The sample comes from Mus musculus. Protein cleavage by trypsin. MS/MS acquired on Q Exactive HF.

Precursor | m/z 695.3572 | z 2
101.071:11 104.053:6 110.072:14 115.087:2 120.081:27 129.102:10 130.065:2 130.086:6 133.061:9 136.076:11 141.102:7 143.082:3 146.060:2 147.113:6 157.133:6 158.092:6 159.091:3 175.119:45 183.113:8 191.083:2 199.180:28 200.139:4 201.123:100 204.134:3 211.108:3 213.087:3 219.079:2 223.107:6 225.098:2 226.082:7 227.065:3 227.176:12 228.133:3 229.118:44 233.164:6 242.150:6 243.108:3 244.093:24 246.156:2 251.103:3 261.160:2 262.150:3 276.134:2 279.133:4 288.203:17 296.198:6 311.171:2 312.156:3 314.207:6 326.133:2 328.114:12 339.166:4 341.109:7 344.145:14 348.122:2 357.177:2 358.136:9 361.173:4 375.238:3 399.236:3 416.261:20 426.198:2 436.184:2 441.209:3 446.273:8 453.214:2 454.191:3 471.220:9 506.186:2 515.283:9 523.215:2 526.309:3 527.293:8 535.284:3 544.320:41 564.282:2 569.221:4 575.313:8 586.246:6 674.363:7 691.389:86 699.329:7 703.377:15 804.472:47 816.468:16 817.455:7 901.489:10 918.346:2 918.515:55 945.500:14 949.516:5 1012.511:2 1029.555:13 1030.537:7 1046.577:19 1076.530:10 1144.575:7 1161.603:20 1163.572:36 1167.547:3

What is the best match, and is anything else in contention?
  DLDQNLFQQLR (confident, 99%)

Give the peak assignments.
101.071	Imm-Q
120.081	Imm-F
158.092	y1-NH3
175.119	y1
200.139	internal-NL-CO
201.123	a2
211.108	b2-H2O
228.133	internal-NL
229.118	b2
233.164	internal-LF-CO
242.150	internal-QL
243.108	internal-QN
244.093	internal-DQ
261.160	internal-LF
276.134	internal-FQ
288.203	y2
326.133	b3-H2O
344.145	b3
357.177	internal-LDQ
358.136	internal-DQN
399.236	y3-NH3
416.261	y3
454.191	b4-H2O
471.220	internal-LDQN
526.309	y4-H2O
527.293	y4-NH3
544.320	y4
569.221	b5-NH3
586.246	b5
674.363	y5-NH3
691.389	y5
699.329	b6
804.472	y6
901.489	y7-NH3
918.515	y7
1029.555	y8-NH3
1046.577	y8
1144.575	y9-NH3
1161.603	y9

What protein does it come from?
Platelet glycoprotein V (Gp5, O08742), residues 136 to 146.